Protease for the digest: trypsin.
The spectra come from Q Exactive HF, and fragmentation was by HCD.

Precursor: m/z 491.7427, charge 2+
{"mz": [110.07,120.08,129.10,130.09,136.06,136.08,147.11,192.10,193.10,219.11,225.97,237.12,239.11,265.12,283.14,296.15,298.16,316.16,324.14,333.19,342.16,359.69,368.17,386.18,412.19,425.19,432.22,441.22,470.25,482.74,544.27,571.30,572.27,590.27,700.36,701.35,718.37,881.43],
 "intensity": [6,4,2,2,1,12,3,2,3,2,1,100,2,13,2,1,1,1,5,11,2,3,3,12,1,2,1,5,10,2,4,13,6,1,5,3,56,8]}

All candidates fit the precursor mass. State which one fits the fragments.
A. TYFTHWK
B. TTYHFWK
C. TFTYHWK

The peptide is TYFTHWK (A).

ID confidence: very strong
Interpreted peaks: 147.11 = y1, 333.19 = y2, 470.25 = y3, 571.30 = y4, 718.37 = y5, 359.69 = y5++, 881.43 = y6, 441.22 = y6++, 265.12 = b2, 412.19 = b3, 129.10 = y1-H2O, 130.09 = y1-NH3, 316.16 = y2-NH3, 700.36 = y5-H2O, 432.22 = y6-H2O++, 237.12 = a2, 482.74 = prec-H2O++, 239.11 = internal TH, 296.15 = internal HW-CO, 324.14 = internal HW, 368.17 = internal FTH-H2O, 386.18 = internal FTH, 425.19 = internal THW, 110.07 = immonium H, 120.08 = immonium F, 136.08 = immonium Y